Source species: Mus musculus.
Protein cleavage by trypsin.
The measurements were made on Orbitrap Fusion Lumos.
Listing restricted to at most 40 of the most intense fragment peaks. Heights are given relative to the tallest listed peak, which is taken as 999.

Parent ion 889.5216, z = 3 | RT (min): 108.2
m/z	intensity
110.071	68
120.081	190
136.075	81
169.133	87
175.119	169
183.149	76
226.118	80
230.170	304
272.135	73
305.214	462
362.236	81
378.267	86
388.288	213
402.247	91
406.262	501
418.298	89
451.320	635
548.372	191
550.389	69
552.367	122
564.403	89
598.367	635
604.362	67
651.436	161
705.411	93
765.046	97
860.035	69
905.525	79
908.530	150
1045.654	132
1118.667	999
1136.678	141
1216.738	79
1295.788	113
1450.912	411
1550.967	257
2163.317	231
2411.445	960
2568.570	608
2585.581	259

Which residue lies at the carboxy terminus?
That is arginine (R).

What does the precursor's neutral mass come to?
Subtract 1.00728 from the m/z and multiply the result by 3: 2665.543 Da.

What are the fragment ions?
175.119 = y1 +R | 402.247 = y3 +LN | 598.367 = y5 +PV | 406.262 = b1 +(tmtpro)-T | 604.362 = b3 +PT | 705.411 = b4 +T | 905.525 = b6 +LS | 1450.912 = b8 +IK(tmtpro) | 272.135 = y2-NH3 | 908.530 = y9-H3PO4 | 1118.667 = y11-H3PO4 | 1550.967 = y12-H3PO4 | 2163.317 = y18-H3PO4 | 378.267 = a1 | 305.214 = tag ion

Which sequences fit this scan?
(tmtpro)-TPTTLSIK(tmtpro)PLGAIS(ph)PVLNR
Match probability: 99%
Not ruled out: nothing close

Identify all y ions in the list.
y1, y3 and y5.

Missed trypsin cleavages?
It has none.

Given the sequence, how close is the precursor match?
Calculated m/z: 889.5216; error: 0.0 ppm.